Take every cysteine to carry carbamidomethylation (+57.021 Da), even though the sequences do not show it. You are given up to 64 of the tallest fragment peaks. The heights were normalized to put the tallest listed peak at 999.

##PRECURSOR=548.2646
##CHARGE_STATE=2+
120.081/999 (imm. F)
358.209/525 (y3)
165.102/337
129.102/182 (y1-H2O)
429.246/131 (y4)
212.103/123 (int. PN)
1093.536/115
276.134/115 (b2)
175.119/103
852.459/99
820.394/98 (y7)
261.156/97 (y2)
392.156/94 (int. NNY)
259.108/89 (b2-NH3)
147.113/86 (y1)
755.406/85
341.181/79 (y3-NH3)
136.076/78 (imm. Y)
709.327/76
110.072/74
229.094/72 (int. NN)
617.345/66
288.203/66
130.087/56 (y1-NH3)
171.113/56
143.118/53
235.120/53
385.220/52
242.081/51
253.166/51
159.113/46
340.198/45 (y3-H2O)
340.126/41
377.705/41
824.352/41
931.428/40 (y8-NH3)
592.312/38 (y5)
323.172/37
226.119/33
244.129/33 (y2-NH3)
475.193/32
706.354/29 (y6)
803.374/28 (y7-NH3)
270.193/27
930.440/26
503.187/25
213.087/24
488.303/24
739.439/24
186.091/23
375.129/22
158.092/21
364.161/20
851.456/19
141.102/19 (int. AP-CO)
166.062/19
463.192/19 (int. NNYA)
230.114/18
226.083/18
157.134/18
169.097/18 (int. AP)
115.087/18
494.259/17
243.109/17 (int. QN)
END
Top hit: FQNNYAPNK (secure)
PTMs: none; Intensity explained: 61%; Bond coverage: 7 of 8; Neutral mass: 1094.515 Da; Stretches of unproven order: F1-Q2

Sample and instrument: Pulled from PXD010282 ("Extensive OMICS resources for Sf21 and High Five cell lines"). Organisms in this study: Spodoptera frugiperda and Trichoplusia ni. Sample details: strain: Sf21; material: cells; extract: tryptic peptides, high pH reversed-phase prefractionated; method: MaxQuant Andromeda peak list, HCD FTMS. The peptides result from digestion with trypsin. Multiply charged fragments may be listed at their singly charged m/z, since the data were charge-deconvoluted.